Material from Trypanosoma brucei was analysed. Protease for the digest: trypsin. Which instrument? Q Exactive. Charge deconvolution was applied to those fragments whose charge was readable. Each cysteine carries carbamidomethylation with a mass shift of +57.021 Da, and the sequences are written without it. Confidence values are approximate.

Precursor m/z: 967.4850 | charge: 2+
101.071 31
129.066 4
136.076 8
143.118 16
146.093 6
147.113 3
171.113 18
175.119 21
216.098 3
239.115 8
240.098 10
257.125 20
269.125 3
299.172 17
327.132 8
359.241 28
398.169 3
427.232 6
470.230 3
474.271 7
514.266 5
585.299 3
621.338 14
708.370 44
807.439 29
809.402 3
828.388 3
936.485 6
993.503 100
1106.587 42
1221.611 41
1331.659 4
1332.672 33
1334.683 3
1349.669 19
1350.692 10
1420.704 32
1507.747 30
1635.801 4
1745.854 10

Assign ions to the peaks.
{"y1": 175.119, "y3": 359.241, "y4": 474.271, "y5": 621.338, "y6": 708.370, "y7": 807.439, "y8": 936.485, "y9": 993.503, "y10": 1106.587, "y11": 1221.611, "y12": 1349.669, "y13": 1420.704, "y14": 1507.747, "y15": 1635.801, "b2": 171.113, "b3": 299.172, "b4": 427.232, "b5": 514.266, "b6": 585.299, "b8": 828.388, "y12-18": 1331.659, "y15-18^2": 809.402, "y16-18": 1745.854, "a2": 143.118, "int QS": 216.098, "int QQ": 257.125, "immonium Q": 101.071}

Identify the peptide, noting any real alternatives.
  GLQQSAQDIGEVSFDAIR 99%

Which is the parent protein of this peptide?
Inosine-5'-monophosphate dehydrogenase (P50098), residues 457 to 474.

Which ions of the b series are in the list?
b2, b3, b4, b5, b6 and b8.